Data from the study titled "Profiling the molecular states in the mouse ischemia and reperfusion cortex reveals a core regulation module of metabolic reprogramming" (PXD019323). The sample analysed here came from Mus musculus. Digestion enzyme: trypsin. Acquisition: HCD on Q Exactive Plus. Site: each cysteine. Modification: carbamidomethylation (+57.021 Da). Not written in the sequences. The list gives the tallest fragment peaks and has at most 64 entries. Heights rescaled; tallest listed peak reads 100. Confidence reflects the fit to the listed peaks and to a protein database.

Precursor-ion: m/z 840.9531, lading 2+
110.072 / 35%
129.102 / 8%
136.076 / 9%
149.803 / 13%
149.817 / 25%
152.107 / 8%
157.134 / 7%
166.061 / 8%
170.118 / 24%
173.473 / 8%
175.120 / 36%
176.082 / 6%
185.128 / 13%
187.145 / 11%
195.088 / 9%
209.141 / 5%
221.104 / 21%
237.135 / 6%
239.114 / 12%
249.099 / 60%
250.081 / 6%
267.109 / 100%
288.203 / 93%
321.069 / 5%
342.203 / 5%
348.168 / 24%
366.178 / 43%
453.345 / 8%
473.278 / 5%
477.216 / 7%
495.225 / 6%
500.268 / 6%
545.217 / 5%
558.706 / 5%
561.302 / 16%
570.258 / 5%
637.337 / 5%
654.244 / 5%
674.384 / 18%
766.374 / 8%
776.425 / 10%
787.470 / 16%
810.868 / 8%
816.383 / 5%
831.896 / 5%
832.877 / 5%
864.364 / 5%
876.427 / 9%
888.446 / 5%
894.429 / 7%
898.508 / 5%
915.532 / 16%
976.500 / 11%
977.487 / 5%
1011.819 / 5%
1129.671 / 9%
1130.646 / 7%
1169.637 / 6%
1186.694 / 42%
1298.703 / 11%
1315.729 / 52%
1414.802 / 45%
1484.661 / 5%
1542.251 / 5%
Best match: EHVEGK[+86.0368]QILSADLR
Estimated probability: 90%
Mass error: +4.4 ppm
Matched intensity: 69%
Cleavages seen: 11 of 13
Protein: Puromycin-sensitive aminopeptidase (Npepps, Q11011)
Location: 732-745
Precursor neutral mass: 1679.892 Da
Assignments: 110.072 -> Imm-H | 175.120 -> y(1) | 209.141 -> int(HV-CO) | 237.135 -> int(HV) | 239.114 -> a(2) | 249.099 -> b(2)-H2O | 267.109 -> b(2) | 288.203 -> y(2) | 348.168 -> b(3)-H2O | 366.178 -> b(3) | 477.216 -> b(4)-H2O | 495.225 -> b(4) | 561.302 -> y(5) | 674.384 -> y(6) | 766.374 -> b(6) | 776.425 -> y(13)++ | 787.470 -> y(7) | 876.427 -> b(7)-H2O | 894.429 -> b(7) | 898.508 -> y(8)-NH3 | 915.532 -> y(8) | 1129.671 -> y(9) | 1186.694 -> y(10) | 1298.703 -> y(11)-NH3 | 1315.729 -> y(11) | 1414.802 -> y(12)